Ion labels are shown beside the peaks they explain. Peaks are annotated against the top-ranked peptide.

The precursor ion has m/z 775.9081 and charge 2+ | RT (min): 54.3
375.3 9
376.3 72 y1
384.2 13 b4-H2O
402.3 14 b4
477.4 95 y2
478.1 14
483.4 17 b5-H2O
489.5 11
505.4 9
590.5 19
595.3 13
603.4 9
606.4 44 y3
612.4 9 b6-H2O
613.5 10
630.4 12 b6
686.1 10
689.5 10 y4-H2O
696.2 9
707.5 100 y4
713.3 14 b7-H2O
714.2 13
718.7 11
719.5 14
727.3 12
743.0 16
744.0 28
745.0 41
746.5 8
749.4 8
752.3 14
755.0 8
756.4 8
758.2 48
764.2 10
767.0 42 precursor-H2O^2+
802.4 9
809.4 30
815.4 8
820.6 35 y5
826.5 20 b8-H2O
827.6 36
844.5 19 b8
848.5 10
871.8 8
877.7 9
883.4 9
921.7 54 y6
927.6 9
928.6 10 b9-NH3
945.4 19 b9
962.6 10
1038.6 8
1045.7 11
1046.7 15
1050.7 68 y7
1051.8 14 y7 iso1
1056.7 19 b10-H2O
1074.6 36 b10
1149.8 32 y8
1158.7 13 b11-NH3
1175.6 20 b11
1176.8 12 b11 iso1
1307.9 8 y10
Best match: NEGTVETLTETK(+229.16)
Confidence: confident, 99%
Modifications: a TMT 6/10/11-plex tag on K12
Molecular formula: C62[13C]4H112N15[15N]O26
Intensity explained: 61%
Backbone bonds with an ion: 9 of 11
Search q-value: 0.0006
Protein: ATP-dependent RNA helicase DDX24 (Ddx24, Q9ESV0)
Protein positions: 556-567
Species: Mus musculus

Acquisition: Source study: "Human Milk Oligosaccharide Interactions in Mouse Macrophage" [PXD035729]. This one is from Mus musculus. Conditions of this sample: strain: RAW 264.7; material: macrophage cells; extract: streptavidin enrichment of probe-crosslinked proteins. The proteins underwent trypsin digestion. How were the ions fragmented? By CID. Fragment tolerance: 0.5 m/z.